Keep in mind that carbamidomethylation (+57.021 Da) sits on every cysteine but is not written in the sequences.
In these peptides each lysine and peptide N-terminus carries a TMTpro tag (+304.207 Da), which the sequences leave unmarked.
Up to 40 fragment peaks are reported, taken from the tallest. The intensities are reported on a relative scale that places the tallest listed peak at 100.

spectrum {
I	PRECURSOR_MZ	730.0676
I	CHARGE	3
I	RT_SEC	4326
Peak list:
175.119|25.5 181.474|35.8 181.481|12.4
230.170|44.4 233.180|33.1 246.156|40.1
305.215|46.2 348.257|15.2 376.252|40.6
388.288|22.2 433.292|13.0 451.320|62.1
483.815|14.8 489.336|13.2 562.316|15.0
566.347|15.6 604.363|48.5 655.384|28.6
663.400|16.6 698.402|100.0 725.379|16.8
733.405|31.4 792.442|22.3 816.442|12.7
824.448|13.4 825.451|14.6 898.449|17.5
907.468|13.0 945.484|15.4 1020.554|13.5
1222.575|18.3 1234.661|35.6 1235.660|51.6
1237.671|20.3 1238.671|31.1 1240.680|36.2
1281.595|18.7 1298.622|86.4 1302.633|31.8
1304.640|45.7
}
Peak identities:
- y1 +K, 451.320
- y2 +D, 566.347
- y8, 1222.575
- b3++ +KGA, 433.292
- b4++ +T, 483.815
- intact tag, 305.215
First choice: KGATPAEDDEDK - 90%
Theoretical neutral mass: 2187.1841 Da
Error: -1.4 ppm
Source protein: Elongation factor 1-delta (Eef1d, P57776)
Observed mass: 2187.181 Da
Residues whose order the peaks leave open: K1-A3, P5-E10

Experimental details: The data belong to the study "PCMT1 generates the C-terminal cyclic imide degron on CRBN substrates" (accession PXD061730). The study's record names Homo sapiens and Mus musculus. Experimental condition: run type: fraction series; material: hippocampus; tmt channels: wild type and Crbn knockout mice (4 each); fraction: 14. The enzyme used for digestion was trypsin. Instrument: Orbitrap Eclipse, HCD.